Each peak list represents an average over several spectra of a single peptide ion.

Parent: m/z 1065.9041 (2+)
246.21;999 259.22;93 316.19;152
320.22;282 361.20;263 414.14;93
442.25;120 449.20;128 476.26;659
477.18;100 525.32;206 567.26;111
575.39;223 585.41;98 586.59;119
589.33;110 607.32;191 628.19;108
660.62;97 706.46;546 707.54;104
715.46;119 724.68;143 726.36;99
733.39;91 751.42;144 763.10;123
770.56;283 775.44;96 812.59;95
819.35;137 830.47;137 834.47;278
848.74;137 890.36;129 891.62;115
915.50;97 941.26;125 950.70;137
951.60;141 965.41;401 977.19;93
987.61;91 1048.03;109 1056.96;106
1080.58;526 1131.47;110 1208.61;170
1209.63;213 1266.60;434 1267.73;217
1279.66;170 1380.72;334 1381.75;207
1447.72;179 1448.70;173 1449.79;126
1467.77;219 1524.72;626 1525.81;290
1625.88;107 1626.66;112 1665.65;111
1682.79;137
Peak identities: y2 246.21 | y3 361.20 | y4 476.26 | y5 575.39 | y6 706.46 | y7 834.47 | y8 965.41 | y9 1080.58 | y10 1209.63 | y11 1266.60 | y12 1380.72 | y13 1467.77 | y14 1524.72 | y14++ 763.10 | y15 1625.88 | y16 1682.79 | b3 320.22 | b4 449.20 | b6 607.32 | b8 751.42 | b6-H2O 589.33 | b8-H2O 733.39 | precursor-H2O++ 1056.96 | y4 isotope 477.18 | y6 isotope 707.54 | y11 isotope 1267.73 | y12 isotope 1381.75 | y14 isotope 1525.81
Putative IDs:
1. GDM[+15.9949]EGTGSNGEDMQMVDDAR (prob. 99%)
Modifications: oxidation on M3
Theoretical neutral mass: 2129.7936 Da
Matched intensity: 64%
Backbone bonds with an ion: 16 of 19

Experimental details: Origin (species): Zea mays. Fragmentation was done with HCD. Low-resolution MS/MS; allow 0.5 m/z on fragment masses.